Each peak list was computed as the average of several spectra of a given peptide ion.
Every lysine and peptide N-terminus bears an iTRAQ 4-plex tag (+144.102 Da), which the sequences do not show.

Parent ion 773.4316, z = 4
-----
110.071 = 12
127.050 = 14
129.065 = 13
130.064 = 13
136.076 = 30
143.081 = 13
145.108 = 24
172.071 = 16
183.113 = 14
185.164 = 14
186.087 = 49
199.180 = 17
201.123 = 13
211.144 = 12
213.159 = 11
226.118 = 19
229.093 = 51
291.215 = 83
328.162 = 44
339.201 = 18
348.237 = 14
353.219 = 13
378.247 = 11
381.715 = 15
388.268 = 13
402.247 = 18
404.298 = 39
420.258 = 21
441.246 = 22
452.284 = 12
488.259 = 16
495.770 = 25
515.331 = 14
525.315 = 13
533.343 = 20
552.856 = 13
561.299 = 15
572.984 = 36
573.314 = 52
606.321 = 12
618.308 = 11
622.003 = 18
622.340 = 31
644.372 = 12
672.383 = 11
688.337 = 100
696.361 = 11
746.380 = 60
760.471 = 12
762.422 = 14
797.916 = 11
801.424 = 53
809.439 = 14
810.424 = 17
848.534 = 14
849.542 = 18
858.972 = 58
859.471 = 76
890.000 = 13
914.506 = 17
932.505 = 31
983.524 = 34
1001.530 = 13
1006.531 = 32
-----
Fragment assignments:
y1+: 291.215
y2+: 420.258
y4+: 606.321
y5+: 762.422
y5++: 381.715
y7++: 495.770
y12++: 858.972
y12+++: 572.984
y13++: 932.505
y13+++: 622.003
b4+: 573.314
b5+: 688.337
b6+: 801.424
b7+: 914.506
b8+: 1001.530
y2-H2O+: 402.247
b8-H2O+: 983.524
internal-LS-H2O: 183.113
internal-LS: 201.123
internal-PL: 211.144
internal-LKE: 515.331
cleaved tag: 145.108
y13+++ 13C: 622.340
y12++ 13C: 859.471
Likeliest peptide: QVSNDILSLLFPLKEDLDRGEEK
Confidence in the match: high
Modifications: only the fixed ones | Theoretical neutral mass: 3089.6974 Da | Share of listed intensity explained: 50%

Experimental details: Organism(s): Plasmodium falciparum. Fragmentation: HCD.